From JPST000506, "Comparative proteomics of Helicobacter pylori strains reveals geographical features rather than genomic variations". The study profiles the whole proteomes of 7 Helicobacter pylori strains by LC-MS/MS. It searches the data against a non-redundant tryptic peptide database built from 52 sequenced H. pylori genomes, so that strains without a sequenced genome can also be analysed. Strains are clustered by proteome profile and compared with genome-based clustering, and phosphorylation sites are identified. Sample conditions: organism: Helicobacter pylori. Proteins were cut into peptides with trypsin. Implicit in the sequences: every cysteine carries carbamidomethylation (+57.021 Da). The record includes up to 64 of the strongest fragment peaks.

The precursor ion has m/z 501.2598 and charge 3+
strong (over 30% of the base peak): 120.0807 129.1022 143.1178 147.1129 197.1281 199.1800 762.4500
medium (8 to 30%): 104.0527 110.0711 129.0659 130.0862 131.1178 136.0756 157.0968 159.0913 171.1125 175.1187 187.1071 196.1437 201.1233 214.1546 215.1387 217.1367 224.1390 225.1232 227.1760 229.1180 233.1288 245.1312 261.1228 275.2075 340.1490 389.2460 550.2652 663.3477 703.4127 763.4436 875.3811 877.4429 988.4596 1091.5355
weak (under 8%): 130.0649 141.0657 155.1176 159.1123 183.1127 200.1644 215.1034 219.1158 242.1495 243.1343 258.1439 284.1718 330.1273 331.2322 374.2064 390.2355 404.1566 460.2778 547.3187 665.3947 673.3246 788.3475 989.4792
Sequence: GVMLLLSDSTNSHK
Confidence: 99%
Lower-ranked matches: none close
PTMs: none
Formula: C63H108N18O22S
Explained intensity: 25%
Backbone bonds with an ion: 7 of 13
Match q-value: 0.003
Species: Helicobacter pylori
Order taken from the database: G1-V2, M3-L5, S9-S12
Ions assigned: 147.1129 -> y1 | 284.1718 -> y2 | 673.3246 -> y6 | 788.3475 -> y7 | 875.3811 -> y8 | 988.4596 -> y9 | 157.0968 -> b2 | 130.0862 -> y1-NH3 | 129.1022 -> a2 | 104.0527 -> imm(M) | 110.0711 -> imm(H)